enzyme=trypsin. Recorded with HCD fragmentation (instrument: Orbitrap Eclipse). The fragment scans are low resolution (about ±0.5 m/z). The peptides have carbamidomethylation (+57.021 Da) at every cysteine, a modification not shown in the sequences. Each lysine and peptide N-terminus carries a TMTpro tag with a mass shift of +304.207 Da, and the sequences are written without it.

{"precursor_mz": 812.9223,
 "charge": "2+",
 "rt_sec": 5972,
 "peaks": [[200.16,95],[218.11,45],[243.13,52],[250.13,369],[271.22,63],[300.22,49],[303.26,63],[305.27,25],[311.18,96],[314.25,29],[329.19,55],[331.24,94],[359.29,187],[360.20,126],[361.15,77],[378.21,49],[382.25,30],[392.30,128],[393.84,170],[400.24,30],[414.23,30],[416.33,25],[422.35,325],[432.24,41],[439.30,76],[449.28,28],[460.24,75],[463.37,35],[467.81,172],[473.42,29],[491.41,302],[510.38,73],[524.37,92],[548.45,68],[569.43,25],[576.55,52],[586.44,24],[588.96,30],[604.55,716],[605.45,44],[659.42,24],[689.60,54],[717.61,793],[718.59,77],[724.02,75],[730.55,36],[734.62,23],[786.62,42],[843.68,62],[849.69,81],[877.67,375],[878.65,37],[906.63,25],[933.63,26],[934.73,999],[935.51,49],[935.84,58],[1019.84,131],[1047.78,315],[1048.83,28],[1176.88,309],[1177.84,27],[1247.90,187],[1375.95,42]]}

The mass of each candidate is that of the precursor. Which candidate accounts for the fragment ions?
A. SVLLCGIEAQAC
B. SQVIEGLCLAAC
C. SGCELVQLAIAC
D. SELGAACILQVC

Answer: A (SVLLCGIEAQAC). Series b and y, matched ions: 13 for A, 3 for B, 5 for C and 2 for D.

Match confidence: 99%
Fragment ions: b6 (934.73), b4 (717.61), b3 (604.55), b5 (877.67), y2 (250.13), b7 (1047.78), b8 (1176.88), b2 (491.41), b9 (1247.90), a7 (1019.84), b1 (392.30), a5 (849.69), b4+i (718.59), a4 (689.60), a3 (576.55), y3 (378.21), b3+i (605.45), b10 (1375.95), y4-NH3 (432.24), b5+i (878.65), y7-H2O (730.55), a2 (463.37), b2-H2O (473.42), y4 (449.28), b7+i (1048.83), b8+i (1177.84), b3-H2O (586.44)